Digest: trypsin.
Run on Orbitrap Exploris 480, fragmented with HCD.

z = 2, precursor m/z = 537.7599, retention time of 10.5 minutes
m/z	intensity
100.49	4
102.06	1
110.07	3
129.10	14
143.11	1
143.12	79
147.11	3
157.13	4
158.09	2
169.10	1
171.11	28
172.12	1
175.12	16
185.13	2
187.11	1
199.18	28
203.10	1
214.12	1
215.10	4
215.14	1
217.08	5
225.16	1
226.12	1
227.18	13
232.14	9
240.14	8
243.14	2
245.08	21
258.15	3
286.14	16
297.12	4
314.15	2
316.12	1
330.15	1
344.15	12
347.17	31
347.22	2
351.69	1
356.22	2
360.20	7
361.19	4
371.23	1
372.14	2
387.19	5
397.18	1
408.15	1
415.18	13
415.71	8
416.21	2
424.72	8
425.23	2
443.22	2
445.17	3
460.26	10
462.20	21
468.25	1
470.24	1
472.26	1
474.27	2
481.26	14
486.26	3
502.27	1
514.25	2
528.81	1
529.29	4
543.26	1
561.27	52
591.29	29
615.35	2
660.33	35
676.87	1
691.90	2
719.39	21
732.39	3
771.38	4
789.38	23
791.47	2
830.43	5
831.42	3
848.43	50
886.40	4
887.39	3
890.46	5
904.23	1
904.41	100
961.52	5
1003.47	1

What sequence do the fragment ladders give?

The precursor appears at m/z 537.7599 with charge 2+; its neutral mass is 1073.505 Da.

y ladder (C-terminus first), start = water + proton (19.018):
y1 175.12: +156.10 = R
y3 347.17: +172.05 = maybe D + G; order not shown
y4 462.20: +115.03 = D
y5 561.27: +99.07 = V
y6 660.33: +99.06 = V
y7 789.38: +129.05 = E
y8 904.41: +115.03 = D
y9 1003.47: +99.06 = V
Going from the last y ion to the whole peptide (MH+): 71.04 = A

The b ions, taken from the N-terminus, build up from a proton (1.007):
b2 171.11: +170.10 = maybe A + V, or G + L/I; order not shown
b3 286.14: +115.03 = D
b4 415.18: +129.04 = E
b5 514.25: +99.07 = V

So far the sequence reads AVDEVVD<172.05>R, with masses in place of the unread parts.

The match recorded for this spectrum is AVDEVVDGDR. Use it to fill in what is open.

Gap 172.05 -> GD (172.048)
Total: 1073.499 Da calculated, 1073.505 Da from the precursor.

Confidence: firm, 99%
Fragment annotation:
102.06  imm. E
143.12  a(2)
158.09  y(1)-NH3
171.11  b(2)
172.12  b(2)+i
175.12  y(1)
187.11  internal-VD-CO
215.10  internal-VD
217.08  internal-DE-CO
245.08  internal-DE
258.15  a(3)
286.14  b(3)
330.15  y(3)-NH3
344.15  internal-VDE
347.17  y(3)
387.19  a(4)
415.18  b(4)
445.17  y(4)-NH3
462.20  y(4)
486.26  a(5)
514.25  b(5)
543.26  y(5)-H2O
561.27  y(5)
660.33  y(6)
789.38  y(7)
886.40  y(8)-H2O
904.41  y(8)
1003.47  y(9)
Looks chimeric with: IIEKMVEGR (2+), giving b(2) 227.18, y(2) 232.14, b(3) 356.22, y(3) 361.19, y(4) 460.26, y(5) 591.29, b(5) 615.35, y(6) 719.39, y(7) 848.43, y(8) 961.52